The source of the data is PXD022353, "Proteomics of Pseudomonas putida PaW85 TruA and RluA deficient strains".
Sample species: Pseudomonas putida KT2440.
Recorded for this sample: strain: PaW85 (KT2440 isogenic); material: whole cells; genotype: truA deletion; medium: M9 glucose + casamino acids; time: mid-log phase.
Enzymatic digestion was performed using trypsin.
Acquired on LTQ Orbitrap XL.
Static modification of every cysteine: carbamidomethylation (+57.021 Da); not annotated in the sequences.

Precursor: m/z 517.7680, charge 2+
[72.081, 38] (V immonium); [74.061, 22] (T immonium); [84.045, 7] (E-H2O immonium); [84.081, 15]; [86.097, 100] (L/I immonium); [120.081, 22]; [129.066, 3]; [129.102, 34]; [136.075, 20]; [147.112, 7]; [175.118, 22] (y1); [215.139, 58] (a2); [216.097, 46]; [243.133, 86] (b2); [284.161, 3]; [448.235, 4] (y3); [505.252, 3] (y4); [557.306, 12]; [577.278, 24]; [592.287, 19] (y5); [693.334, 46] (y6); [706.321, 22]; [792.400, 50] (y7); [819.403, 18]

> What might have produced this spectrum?
#1 LEVTSGLCR (very high)